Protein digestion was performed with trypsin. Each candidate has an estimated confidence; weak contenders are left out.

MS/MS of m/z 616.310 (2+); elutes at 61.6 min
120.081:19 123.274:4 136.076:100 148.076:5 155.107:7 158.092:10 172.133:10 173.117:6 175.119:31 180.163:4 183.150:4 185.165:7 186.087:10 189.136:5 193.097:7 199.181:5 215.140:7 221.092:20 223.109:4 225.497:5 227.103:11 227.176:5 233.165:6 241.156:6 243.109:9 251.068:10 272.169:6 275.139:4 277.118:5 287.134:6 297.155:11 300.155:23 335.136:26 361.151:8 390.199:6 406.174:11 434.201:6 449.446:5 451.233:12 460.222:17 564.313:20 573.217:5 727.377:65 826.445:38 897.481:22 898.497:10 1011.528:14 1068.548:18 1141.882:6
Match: YGNAVYLFER
Posterior probability: 0.99
Alternative assignments: -
Mods: none | Chemical formula: C58H82N14O16 | Explained intensity: 69% | Backbone bonds with an ion: 8 of 9 | Protein: 3-methylcrotonyl CoA carboxylase (PTSG_07327, F2UJ36) | Order not fixed by the main ion series: F8-E9
Peak assignments:
120.081: immonium F
136.076: immonium Y
158.092: y1-NH3
175.119: y1
186.087: NA internal
193.097: a2
221.092: b2
243.109: GNA internal
277.118: FE internal
287.134: y2-NH3
335.136: b3
390.199: LFE internal
406.174: b4
434.201: y3-NH3
451.233: y3
564.313: y4
727.377: y5
826.445: y6
897.481: y7
1011.528: y8
1068.548: y9